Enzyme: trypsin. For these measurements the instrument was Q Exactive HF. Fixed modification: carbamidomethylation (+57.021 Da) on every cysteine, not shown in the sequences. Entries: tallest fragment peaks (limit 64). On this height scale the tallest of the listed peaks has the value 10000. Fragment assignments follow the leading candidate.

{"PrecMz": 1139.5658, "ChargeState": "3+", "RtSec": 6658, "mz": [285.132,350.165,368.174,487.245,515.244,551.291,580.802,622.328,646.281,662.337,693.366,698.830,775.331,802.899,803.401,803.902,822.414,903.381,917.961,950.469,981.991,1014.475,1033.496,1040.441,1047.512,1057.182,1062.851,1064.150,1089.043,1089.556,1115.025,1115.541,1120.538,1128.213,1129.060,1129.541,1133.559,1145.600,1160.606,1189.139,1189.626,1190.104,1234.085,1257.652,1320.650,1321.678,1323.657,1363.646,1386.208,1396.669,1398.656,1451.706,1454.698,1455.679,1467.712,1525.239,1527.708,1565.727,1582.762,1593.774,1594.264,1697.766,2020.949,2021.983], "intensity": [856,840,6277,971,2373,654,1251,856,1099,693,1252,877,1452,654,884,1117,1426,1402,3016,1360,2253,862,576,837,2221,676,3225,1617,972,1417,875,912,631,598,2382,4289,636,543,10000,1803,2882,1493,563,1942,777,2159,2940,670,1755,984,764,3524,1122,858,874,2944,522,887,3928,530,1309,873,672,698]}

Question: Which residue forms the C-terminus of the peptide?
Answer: R, that is, arginine.

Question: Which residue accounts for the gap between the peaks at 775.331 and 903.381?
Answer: Gap 128.050: glutamine (Q), residue mass 128.059.

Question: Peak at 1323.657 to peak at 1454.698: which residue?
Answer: The match is methionine (M): gap 131.041, residue mass 131.040.

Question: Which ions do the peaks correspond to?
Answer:
551.291 → y5
622.328 → y6 +A
693.366 → y7 +A
822.414 → y8 +E
950.469 → y9 +Q
1160.606 → y11 +PL
580.802 → y11^2
1323.657 → y12 +Y
662.337 → y12^2
1454.698 → y13 +M
1582.762 → y14 +Q
1697.766 → y15 +D
1089.043 → y19^2
1145.600 → y20^2 +L
1189.139 → y21^2 +S
1257.652 → y22^2 +H
1321.678 → y23^2 +Q
1386.208 → y24^2 +E
1451.706 → y25^2 +M
1525.239 → y26^2 +F
1593.774 → y27^2 +H
1062.851 → y27^3
368.174 → b3 +MVH
515.244 → b4 +F
646.281 → b5 +M
775.331 → b6 +E
903.381 → b7 +Q
1040.441 → b8 +H
1396.669 → b11 +SLR
698.830 → b11^2
803.902 → b13^2 +PI
917.961 → b15^2 +ID
981.991 → b16^2 +Q
1047.512 → b17^2 +M
1129.060 → b18^2 +Y
1234.085 → b20^2 +PL
1565.727 → y14-NH3
350.165 → b3-H2O
1120.538 → b18-NH3^2
487.245 → a4
1133.559 → precursor-H2O^3
285.132 → HF internal
1594.264 → y27^2+i

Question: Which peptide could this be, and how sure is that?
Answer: {"MVHFMEQHSLRPIIDQMYPLQEAAAAFSR": "99%"}